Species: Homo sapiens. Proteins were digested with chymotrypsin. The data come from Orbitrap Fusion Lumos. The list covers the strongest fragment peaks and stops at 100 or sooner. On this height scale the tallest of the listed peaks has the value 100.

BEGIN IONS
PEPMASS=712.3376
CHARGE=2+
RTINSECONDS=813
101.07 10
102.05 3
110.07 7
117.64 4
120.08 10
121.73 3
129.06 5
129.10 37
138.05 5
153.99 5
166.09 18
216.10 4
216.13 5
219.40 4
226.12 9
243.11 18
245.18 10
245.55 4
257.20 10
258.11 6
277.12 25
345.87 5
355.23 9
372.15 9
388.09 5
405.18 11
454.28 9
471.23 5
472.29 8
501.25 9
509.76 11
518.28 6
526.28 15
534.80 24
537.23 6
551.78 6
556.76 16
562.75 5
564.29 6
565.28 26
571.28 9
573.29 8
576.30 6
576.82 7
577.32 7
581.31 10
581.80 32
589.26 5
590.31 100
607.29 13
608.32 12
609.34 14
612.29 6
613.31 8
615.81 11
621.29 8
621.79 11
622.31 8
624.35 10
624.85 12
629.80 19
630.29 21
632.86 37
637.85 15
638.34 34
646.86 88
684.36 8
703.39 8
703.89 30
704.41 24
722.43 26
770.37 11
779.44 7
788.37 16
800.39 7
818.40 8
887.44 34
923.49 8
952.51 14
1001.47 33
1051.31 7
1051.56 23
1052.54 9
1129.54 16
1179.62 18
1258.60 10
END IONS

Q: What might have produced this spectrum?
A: {"KKTGDEEVNQEF": "99%"}

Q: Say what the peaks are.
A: b8+ at 887.44, b9+ at 1001.47, b10++ at 565.28, y2-H2O+ at 277.12, b11++ at 629.80, y1+ at 166.09, b7+ at 788.37, b10+ at 1129.54, b10-NH3++ at 556.76, y3-H2O+ at 405.18, b7-H2O+ at 770.37, b11-NH3++ isotope at 621.79, immonium Q at 101.07, b2+ at 257.20, immonium F at 120.08, b11+ at 1258.60, NQE internal at 372.15, b9++ at 501.25, b11-NH3++ at 621.29, y4+ at 537.23, immonium E at 102.05